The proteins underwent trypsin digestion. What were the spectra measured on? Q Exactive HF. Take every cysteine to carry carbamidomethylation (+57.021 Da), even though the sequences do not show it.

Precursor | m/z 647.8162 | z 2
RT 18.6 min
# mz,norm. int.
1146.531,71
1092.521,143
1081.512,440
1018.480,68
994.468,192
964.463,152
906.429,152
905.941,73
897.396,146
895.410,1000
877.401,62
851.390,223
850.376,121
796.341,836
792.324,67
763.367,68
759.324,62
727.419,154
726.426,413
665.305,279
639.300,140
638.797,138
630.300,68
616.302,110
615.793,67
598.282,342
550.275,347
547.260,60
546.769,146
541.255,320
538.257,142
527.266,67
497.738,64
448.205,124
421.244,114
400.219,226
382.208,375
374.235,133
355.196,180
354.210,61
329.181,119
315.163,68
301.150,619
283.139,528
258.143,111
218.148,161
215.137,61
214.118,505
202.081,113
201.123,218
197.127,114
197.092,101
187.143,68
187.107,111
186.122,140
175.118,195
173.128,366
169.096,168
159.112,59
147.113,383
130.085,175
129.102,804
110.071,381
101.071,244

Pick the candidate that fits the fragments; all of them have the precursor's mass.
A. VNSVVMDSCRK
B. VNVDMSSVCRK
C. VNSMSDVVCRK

A.

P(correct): 0.99
Fragment ions: 129.10 y(1)-18; 130.09 y(1)-17; 147.11 y(1); 159.11 internal SV-28; 169.10 internal SV-18; 186.12 a(2); 187.11 internal SV; 197.09 b(2)-17; 202.08 internal NS; 214.12 b(2); 283.14 b(3)-18; 301.15 b(3); 382.21 b(4)-18; 400.22 b(4); 448.21 y(7)^2; 497.74 y(8)^2; 541.26 y(9)^2; 550.28 y(4); 598.28 y(10)^2; 639.30 prec-17^2; 665.31 y(5); 796.34 y(6); 877.40 y(7)-18; 895.41 y(7); 994.47 y(8); 1081.51 y(9)